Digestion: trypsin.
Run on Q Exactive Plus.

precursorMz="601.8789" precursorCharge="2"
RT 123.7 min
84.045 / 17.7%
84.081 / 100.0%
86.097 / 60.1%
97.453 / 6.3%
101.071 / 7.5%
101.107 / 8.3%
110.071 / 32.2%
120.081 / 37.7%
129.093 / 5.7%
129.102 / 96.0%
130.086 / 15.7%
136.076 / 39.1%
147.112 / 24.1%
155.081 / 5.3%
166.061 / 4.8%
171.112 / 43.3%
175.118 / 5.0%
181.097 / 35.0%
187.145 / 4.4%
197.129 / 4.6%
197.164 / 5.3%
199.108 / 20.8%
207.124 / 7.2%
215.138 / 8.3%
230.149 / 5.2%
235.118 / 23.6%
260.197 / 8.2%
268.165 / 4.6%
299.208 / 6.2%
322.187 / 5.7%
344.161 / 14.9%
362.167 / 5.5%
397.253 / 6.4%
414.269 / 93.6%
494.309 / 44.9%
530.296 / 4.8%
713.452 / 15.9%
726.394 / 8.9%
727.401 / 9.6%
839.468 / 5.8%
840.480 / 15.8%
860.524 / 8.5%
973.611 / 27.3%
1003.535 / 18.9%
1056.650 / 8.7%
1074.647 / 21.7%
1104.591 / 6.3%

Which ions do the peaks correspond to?
84.081 is imm. K-NH3, 86.097 is imm. L/I, 101.107 is a(1)+, 120.081 is imm. F, 129.102 is y(1)-H2O+, 130.086 is y(1)-NH3+, 147.112 is y(1)+, 230.149 is b(2)+, 260.197 is y(2)+, 268.165 is int(LPG), 299.208 is y(3)-H2O+, 414.269 is y(4)+, 713.452 is y(7)+, 860.524 is y(8)+, 973.611 is y(9)+, 1056.650 is b(10)+, 1074.647 is y(10)+

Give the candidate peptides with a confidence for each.
KTLFSVLPGLK, probability 0.99

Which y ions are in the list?
y1, y2, y4, y7, y8, y9 and y10.

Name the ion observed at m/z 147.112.
The peak at m/z 147.112 belongs to y(1)+, i.e. the last residue (K), charge 1+.